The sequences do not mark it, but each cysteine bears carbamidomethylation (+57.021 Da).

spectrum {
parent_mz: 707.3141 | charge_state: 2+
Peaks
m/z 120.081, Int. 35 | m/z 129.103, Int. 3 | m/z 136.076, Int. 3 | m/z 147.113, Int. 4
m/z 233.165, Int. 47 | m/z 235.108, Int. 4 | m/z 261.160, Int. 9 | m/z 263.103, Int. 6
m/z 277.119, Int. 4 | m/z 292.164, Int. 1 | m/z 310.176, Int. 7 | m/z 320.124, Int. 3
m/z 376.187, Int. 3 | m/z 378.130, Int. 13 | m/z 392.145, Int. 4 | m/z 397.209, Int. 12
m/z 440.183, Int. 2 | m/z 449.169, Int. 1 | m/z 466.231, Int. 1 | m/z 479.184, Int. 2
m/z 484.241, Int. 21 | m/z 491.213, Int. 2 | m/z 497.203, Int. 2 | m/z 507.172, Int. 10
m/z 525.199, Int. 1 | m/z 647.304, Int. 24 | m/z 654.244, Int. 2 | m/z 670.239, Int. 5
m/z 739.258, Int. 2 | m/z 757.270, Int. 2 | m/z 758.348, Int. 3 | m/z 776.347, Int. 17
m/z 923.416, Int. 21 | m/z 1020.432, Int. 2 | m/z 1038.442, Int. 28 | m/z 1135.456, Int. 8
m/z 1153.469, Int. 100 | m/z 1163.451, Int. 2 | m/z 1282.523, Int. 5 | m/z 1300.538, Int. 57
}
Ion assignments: 147.113 is y1, 310.176 is y2, 397.209 is y3, 484.241 is y4, 647.304 is y5, 776.347 is y6, 923.416 is y7, 1038.442 is y8, 1153.469 is y9, 1300.538 is y10, 261.160 is b2, 376.187 is b3, 491.213 is b4, 129.103 is y1-H2O, 292.164 is y2-H2O, 466.231 is y4-H2O, 1020.432 is y8-H2O, 1135.456 is y9-H2O, 1282.523 is y10-H2O, 233.165 is a2, 235.108 is int FD-CO, 263.103 is int FD, 277.119 is int FE, 378.130 is int FDD, 392.145 is int DFE, 440.183 is int FEY, 507.172 is int DDFE, 525.199 is int FDDF, 120.081 is imm(F), 136.076 is imm(Y)
Best candidate: IFDDFEYSSYK
Probability correct: 99%
PTMs: none
Chemical formula: C67H88N12O22
Explained intensity: 95%
Backbone bonds with an ion: 10 of 10
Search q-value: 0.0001
Protein match: Carboxylic ester hydrolase (LOC113497045, A0A7E5VVH3)

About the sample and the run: Organisms in this study: Spodoptera frugiperda and Trichoplusia ni. The sample: strain: High Five; material: cells; extract: tryptic peptides, high pH reversed-phase prefractionated; method: MaxQuant Andromeda peak list, HCD FTMS. The protease used was trypsin. Fragment peaks have been charge-reduced to 1+ wherever their charge could be determined.